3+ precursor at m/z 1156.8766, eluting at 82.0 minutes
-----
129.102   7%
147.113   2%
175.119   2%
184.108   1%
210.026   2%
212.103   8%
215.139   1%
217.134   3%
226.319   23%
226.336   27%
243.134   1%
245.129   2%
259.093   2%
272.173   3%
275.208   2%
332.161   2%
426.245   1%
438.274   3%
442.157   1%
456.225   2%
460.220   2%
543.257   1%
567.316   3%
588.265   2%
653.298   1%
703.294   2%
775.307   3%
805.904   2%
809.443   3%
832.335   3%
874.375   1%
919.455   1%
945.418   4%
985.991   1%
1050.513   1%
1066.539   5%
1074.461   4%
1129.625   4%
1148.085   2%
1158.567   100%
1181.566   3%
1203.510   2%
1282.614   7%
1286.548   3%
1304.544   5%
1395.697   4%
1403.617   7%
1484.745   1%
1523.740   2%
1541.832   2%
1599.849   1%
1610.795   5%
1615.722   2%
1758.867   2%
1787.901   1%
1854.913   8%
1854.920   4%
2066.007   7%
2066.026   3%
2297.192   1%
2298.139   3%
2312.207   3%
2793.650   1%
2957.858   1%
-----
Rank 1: GDADTKDELEETVPNPFSQLTDQELEEYKK 99%
Modifications: none; Elemental formula: C149H230N36O59; Monoisotopic mass: 3467.6104 Da; Backbone bonds with an ion: 20 of 29; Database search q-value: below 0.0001; Taxon: Rattus norvegicus; Order not shown by the fragments: G1-K6, P14-N15, P16-F17, Q23-E24, L25-E26
Identified fragments: 1854.91 [y15], 129.10 [y1-18], 2066.01 [y17], 1403.62 [b13], 1282.61 [y10], 1610.80 [y13], 1304.54 [b12], 1066.54 [y8], 1395.70 [y11], 1074.46 [b10], 945.42 [b9], 832.34 [b8], 1286.55 [b12-18], 809.44 [y6], 567.32 [y4], 438.27 [y3], 1181.57 [y9], 703.29 [b7], 1203.51 [b11], 147.11 [y1], 456.23 [int. PNPF], 588.27 [b6], 805.90 [y13^2+], 460.22 [int. PFSQ], 275.21 [y2], 1523.74 [y12], 332.16 [int. PFS], 919.46 [y15-17^2+], 543.26 [int. PNPFS], 442.16 [b5-18]

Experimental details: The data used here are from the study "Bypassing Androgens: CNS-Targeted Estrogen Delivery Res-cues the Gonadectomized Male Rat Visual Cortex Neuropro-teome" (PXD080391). Organism: Rattus norvegicus. Sample conditions: strain: Brown Norway; material: visual cortex. Digestion of the proteins employed trypsin. The measurements were made on Orbitrap Exploris 480.